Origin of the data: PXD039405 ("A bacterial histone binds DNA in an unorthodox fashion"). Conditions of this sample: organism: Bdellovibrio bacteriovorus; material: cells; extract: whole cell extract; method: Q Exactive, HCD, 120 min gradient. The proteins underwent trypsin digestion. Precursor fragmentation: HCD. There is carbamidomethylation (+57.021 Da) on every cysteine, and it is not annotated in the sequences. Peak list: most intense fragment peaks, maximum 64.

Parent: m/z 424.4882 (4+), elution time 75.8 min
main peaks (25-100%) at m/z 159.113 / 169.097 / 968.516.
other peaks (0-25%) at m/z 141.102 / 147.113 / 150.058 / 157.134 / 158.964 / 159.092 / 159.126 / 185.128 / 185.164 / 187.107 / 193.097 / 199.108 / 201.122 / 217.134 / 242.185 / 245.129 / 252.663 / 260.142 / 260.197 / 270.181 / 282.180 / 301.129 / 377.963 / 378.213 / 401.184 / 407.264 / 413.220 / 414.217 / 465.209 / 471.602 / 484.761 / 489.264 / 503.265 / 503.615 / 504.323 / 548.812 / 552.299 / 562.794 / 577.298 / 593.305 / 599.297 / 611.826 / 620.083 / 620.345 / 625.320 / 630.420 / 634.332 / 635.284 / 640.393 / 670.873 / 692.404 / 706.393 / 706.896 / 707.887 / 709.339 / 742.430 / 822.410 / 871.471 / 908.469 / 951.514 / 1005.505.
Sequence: SVPALMKPETHPFIK
Posterior probability: 0.99
Runners-up: n/a
Mods: none
Monoisotopic mass: 1693.9225 Da
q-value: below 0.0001
From protein: Motility protein A (motA, Q6MIX4)
Precursor neutral mass: 1693.924 Da
Fragment assignments:
| m/z | ion |
|---|---|
| 147.113 | y1 |
| 157.134 | AL-CO internal |
| 159.113 | a2 |
| 169.097 | b2-H2O |
| 185.128 | AL internal |
| 187.107 | b2 |
| 217.134 | PF-CO internal |
| 242.185 | y2-H2O |
| 245.129 | PF internal |
| 252.663 | y4^2+ |
| 260.142 | MK internal |
| 260.197 | y2 |
| 282.180 | PAL internal |
| 377.963 | y13^4+ |
| 378.213 | y13^4+ iso1 |
| 407.264 | y3 |
| 413.220 | PALM internal |
| 465.209 | PETH internal |
| 484.761 | y8^2+ |
| 503.615 | y13^3+ |
| 504.323 | y4 |
| 548.812 | y9^2+ |
| 670.873 | y11^2+ |
| 706.393 | y12^2+ |
| 706.896 | y12^2+ iso1 |
| 742.430 | y6 |
| 871.471 | y7 |
| 968.516 | y8 |